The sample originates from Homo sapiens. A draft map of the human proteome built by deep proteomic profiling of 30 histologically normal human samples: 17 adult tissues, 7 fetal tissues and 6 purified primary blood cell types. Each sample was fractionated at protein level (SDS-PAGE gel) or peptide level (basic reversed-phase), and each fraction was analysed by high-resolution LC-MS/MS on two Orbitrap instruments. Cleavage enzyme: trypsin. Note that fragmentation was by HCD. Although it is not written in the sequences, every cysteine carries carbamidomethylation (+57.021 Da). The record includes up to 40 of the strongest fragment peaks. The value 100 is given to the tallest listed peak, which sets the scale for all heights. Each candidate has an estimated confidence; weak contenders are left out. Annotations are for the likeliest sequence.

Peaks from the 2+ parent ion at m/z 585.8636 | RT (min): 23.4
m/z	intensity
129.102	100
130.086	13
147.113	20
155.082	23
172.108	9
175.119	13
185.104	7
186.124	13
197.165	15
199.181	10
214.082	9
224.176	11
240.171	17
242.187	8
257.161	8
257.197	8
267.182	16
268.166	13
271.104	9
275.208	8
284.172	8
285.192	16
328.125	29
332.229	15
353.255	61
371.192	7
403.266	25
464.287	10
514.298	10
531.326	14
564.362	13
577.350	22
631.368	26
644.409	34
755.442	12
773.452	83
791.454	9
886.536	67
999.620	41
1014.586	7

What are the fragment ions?
147.113 = y1 +K, 275.208 = y2 +K, 332.229 = y3 +G, 403.266 = y4 +A, 531.326 = y5 +Q, 644.409 = y6 +L, 773.452 = y7 +E, 886.536 = y8 +I, 999.620 = y9 +L, 172.108 = b1 +(+43.01)-K, 285.192 = b2 +L, 129.102 = y1-H2O, 130.086 = y1-NH3, 514.298 = y5-NH3, 755.442 = y7-H2O, 267.182 = b2-H2O, 268.166 = b2-NH3, 257.197 = a2, 577.350 = prec-NH3++, 186.124 = int GK, 257.161 = int AGK, 371.192 = int ELQ

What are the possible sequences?
(+43.01)-KLIELQAGKK - very high, 99%

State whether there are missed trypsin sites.
2 altogether: after K1 and K9.